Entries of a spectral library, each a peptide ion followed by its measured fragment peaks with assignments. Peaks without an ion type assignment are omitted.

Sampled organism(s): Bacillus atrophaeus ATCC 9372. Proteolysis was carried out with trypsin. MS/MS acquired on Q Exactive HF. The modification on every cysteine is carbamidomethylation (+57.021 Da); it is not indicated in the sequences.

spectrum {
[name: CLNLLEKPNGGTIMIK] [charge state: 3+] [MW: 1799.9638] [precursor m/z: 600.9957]
#mass	I(rel)	ion
129.102	646	y1-H2O
130.086	208	y1-NH3
133.043	191	a1
147.112	186	y1
200.139	188	LN-CO internal
226.153	75	KP internal
228.134	149	LN internal
242.185	49	y2-H2O
243.132	71	LE internal
246.126	999	a2
260.196	129	y2
274.121	221	b2
341.216	175	LNL internal
371.139	66	b3-NH3
388.164	200	b3
391.236	76	y3
529.802	65	y10^2
707.405	92	y13^2
719.402	56	y7
755.918	71	y14-NH3^2
764.427	178	y14^2
930.501	606	y9
1058.599	78	y10
1187.642	120	y11
}
Chance of being right: 99%

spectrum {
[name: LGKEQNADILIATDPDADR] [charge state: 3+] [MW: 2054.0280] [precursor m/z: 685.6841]
#mass	I(rel)	ion
175.118	188	y1
186.087	52	NA internal
186.123	37	GK internal
199.181	85	IL-CO internal
217.082	52	TD internal
227.174	64	IL internal
287.133	85	y5^2
361.183	163	y3
428.711	90	b8^2
485.249	59	b9^2
573.262	999	y5
688.289	125	y6
789.337	297	y7
842.360	57	y8-H2O
856.423	238	b8
860.371	500	y8
952.476	56	b9-NH3
955.444	62	y9-H2O
969.502	314	b9
973.456	236	y9
1082.599	218	b10
}
Chance of being right: 99%

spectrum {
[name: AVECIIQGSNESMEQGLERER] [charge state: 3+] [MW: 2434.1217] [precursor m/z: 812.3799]
#mass	I(rel)	ion
171.112	266	b2
175.118	57	y1
246.128	94	CI-CO internal
272.068	58	EC-H2O internal
274.121	58	CI internal
290.080	157	EC internal
300.155	86	b3
385.152	110	ECI-H2O internal
403.164	84	ECI internal
442.179	20	b4-H2O
460.183	91	b4
460.258	41	y3
545.273	44	a5
573.270	90	b5
617.795	47	y10^2
686.353	30	b6
739.336	43	y12^2
759.405	29	y6
782.847	69	y13^2
866.388	113	y15-H2O^2
866.881	398	y15-NH3^2
870.447	24	y7-NH3
875.392	526	y15^2
887.468	42	y7
922.930	27	y16-H2O^2
923.417	49	y16-NH3^2
931.936	999	y16^2
988.478	399	y17^2
1059.975	36	y18-NH3^2
1068.493	348	y18^2
1123.998	82	y19-H2O^2
1133.013	286	y19^2
}
Chance of being right: 99%

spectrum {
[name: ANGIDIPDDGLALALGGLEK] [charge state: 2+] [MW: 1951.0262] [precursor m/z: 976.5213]
#mass	I(rel)	ion
147.111	28	y1
186.087	53	b2
201.122	45	ID-CO internal
229.118	48	ID internal
242.150	24	GLA internal
243.108	139	b3
285.154	25	NGI internal
286.138	56	GID internal
339.164	55	b4-NH3
400.181	39	NGID internal
453.206	91	b5-H2O
454.192	134	b5-NH3
471.216	156	b5
503.281	82	y5
556.307	70	a6
567.281	69	b6-NH3
569.256	34	PDDGLA internal
584.300	37	b6
616.370	85	y6
684.861	34	y14^2
687.404	110	y7
800.484	61	y8
871.523	69	y9
1041.632	79	y11
1271.668	33	y13
1350.707	28	y14-H2O
1368.734	999	y14
1481.804	41	y15
1596.847	113	y16
}
Chance of being right: 99%